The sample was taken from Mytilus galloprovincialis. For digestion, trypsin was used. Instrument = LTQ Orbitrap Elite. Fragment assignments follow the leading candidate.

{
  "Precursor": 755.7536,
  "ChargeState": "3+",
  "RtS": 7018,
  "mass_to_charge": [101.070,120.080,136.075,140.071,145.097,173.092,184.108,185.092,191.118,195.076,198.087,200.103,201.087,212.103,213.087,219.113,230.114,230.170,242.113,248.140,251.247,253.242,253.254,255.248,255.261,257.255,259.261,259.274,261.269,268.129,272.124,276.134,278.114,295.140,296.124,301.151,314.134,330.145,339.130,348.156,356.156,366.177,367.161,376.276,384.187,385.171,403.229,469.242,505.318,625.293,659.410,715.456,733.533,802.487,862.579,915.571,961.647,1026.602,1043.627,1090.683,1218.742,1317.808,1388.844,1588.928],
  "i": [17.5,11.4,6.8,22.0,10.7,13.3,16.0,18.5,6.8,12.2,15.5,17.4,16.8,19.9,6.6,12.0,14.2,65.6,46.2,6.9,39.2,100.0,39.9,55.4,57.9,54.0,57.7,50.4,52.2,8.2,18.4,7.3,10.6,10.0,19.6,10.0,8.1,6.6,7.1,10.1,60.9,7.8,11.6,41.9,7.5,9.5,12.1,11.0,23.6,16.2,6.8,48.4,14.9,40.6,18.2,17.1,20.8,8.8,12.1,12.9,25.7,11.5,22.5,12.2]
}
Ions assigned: 230.17 is cleaved tag, 376.28 is y1, 1218.74 is y6, 1388.84 is y8, 961.65 is y4, 212.10 is b2-18, 862.58 is y3, 101.07 is a1, 733.53 is y2, 230.11 is b2, 1090.68 is y5, 1588.93 is y10, 1317.81 is y7, 120.08 is Imm-F, 385.17 is b4-17, 314.13 is b3-17, 384.19 is b4-18, 659.41 is y7^2, 213.09 is b2-17
Interpretation: QTTAQFAEAVQEVEK[TMT6plex]K[TMT6plex]
Match confidence: 99%
Modifications: a TMT 6/10/11-plex tag on K15 and a TMT 6/10/11-plex tag on K16
Elemental formula: C94[13C]8H167N23[15N]2O32
Calculated mass: 2264.2418 Da
Precursor mass error: -1.3 ppm
Explained intensity: 24%
Bonds covered: 10 of 15
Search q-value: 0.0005
Protein match: Coiled-coil-helix-coiled-coil-helix domain-containing protein 3, mitochondrial (MGAL_10B029209, A0A8B6HGJ1)
Species: Mytilus galloprovincialis
Observed mass: 2264.239 Da